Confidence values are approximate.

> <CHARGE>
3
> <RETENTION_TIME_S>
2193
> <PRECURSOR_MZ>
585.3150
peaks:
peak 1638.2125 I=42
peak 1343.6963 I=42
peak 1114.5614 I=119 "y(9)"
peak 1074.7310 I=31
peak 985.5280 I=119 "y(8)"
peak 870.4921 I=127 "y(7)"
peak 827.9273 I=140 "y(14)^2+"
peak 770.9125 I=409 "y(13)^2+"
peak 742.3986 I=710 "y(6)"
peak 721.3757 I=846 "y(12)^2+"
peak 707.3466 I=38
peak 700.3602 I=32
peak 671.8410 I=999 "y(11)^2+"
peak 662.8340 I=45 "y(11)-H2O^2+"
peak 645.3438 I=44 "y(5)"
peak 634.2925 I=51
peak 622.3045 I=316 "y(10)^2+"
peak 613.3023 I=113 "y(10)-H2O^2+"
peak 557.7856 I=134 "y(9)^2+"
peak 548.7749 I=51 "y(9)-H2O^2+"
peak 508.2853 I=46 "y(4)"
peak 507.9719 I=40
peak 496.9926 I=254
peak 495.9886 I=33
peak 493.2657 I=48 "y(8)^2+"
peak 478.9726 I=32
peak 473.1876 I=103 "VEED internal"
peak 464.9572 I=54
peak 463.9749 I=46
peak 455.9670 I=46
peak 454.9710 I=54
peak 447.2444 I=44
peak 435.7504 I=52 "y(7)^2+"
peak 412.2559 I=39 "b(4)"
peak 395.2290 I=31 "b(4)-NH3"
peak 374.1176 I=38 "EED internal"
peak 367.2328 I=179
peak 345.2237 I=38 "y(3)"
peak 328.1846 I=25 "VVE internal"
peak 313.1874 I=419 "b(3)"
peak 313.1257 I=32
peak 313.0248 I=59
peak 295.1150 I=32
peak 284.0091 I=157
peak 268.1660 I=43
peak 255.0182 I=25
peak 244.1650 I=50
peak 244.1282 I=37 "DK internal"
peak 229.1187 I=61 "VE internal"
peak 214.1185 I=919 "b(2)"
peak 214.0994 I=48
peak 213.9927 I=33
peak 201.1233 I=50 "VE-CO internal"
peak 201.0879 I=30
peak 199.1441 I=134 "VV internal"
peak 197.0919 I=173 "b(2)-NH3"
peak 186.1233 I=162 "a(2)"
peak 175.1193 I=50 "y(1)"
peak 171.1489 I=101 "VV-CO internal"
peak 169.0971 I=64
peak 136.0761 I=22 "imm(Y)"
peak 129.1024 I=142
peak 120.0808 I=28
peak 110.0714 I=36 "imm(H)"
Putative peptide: VNVVVEEDKPHYGLR
Chance of being right: 0.99
Chemical formula: C78H124N22O24 | Calculated monoisotopic mass: 1752.9159 Da | Share of listed intensity explained: 79% | Bond coverage: 13 of 14 | Order not shown by the fragments: G13-L14

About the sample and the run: Derived from Homo sapiens. The digestion used trypsin. Fragmentation = HCD.